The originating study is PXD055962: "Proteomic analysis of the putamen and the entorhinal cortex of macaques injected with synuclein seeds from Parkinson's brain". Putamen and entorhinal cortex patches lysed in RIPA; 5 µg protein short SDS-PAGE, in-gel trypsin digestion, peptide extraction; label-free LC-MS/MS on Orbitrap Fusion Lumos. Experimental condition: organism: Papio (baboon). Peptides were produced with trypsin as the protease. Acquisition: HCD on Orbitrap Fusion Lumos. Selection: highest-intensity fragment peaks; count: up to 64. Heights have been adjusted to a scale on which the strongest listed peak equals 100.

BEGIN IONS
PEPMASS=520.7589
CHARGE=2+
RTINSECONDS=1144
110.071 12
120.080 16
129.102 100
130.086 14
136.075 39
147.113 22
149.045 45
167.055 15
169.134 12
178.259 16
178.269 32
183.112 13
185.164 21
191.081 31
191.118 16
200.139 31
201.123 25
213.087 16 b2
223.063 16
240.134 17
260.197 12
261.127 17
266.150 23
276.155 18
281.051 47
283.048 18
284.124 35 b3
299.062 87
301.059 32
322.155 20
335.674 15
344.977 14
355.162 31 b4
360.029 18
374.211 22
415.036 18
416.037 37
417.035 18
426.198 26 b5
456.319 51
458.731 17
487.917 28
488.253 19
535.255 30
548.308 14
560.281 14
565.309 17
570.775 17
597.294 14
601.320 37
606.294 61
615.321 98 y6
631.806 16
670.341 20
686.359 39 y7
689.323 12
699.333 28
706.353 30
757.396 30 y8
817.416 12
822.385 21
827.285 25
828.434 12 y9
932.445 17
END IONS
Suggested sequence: DPAAAPATGNR, 90%
PTMs: none | Explained intensity: 17% | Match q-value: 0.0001 | From protein: 2-oxoglutarate dehydrogenase-like, mitochondrial (OGDHL, A0A2I3MP74)
Further peaks fit a co-eluting peptide: YWAAHDKEEAANR (3+), giving 560.281: y5, 689.323: y6, 817.416: y7, 932.445: y8